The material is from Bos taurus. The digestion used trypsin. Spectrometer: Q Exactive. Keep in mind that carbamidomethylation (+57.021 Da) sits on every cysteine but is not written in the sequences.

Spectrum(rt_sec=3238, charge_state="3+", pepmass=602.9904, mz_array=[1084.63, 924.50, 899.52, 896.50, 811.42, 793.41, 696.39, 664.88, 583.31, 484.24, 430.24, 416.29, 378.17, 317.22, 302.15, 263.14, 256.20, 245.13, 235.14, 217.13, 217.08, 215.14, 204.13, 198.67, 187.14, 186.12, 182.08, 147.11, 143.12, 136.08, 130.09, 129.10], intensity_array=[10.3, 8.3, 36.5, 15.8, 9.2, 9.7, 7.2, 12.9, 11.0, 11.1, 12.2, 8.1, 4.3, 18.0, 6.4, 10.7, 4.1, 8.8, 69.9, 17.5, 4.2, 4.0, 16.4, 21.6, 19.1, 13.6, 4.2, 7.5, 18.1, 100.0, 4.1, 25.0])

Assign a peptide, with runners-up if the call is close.
YVDTPFGKPSDALVLGK
Est. probability: 0.99

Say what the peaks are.
147.11 y1
204.13 y2
317.22 y3
416.29 y4
899.52 y9
1084.63 y11
664.88 y13^2
263.14 b2
378.17 b3
129.10 y1-H2O
130.09 y1-NH3
186.12 y2-H2O
245.13 b2-H2O
793.41 b15-H2O^2
235.14 a2
217.08 int. DT
302.15 int. PFG
430.24 int. PFGK
484.24 int. PSDAL
583.31 int. PSDALV
136.08 Y immonium

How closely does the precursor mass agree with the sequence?
The m/z should be 602.9927 in theory, so the error is -3.9 ppm.

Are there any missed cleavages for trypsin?
It has none.

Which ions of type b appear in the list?
b2 and b3.